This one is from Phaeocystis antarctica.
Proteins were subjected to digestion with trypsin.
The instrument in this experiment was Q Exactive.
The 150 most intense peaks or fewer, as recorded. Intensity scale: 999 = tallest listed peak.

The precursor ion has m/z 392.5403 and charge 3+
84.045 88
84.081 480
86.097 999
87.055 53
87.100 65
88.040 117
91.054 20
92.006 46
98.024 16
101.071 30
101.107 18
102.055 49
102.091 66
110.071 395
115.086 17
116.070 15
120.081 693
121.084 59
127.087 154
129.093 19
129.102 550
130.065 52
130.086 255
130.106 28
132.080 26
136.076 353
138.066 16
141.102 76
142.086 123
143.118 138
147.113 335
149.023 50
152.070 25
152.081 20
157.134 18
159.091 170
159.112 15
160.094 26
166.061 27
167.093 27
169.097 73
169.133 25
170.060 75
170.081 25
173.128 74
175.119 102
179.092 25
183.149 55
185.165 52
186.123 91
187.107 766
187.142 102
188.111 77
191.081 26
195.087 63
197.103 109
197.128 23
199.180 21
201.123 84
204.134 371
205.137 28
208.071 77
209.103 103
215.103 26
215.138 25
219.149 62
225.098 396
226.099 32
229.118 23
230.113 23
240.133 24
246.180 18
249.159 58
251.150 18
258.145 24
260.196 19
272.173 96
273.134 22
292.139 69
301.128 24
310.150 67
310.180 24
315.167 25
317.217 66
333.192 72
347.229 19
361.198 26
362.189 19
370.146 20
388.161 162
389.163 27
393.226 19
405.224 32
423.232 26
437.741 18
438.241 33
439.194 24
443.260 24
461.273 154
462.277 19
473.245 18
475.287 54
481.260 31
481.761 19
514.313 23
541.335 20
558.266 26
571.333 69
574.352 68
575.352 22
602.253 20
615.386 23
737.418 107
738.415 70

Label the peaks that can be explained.
imm(K-NH3) 84.081; imm(L/I) 86.097; imm(L/I) iso1 87.100; a1 88.040; imm(K) 101.107; imm(H) 110.071; y1-H2O 129.102; y1-NH3 130.086; y1-H2O iso1 130.106; imm(Y) 136.076; y1 147.113; y3^2 159.112; internal SI-CO 173.128; y2-H2O 186.123; a2 187.107; a2 iso1 188.111; internal SH-CO 197.103; internal SI 201.123; y2 204.134; y2 iso1 205.137; b2 215.103; internal SH 225.098; internal SH iso1 226.099; internal IGS-H2O 240.133; internal IGS 258.145; internal HY-CO 273.134; internal HY 301.128; internal GSIG 315.167; y3 317.217; internal SHY 388.161; internal SHY iso1 389.163; y8^2 437.741; b4 439.194; y5-H2O 443.260; y5 461.273; y5 iso1 462.277; y9^2 481.260; y9^2 iso1 481.761; y6 574.352; y6 iso1 575.352; b5 602.253; y7 737.418; y7 iso1 738.415

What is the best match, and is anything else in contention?
DVSHYIGSIGK [near certain]

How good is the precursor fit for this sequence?
Calculation gives m/z 392.5400, hence an error of +0.7 ppm.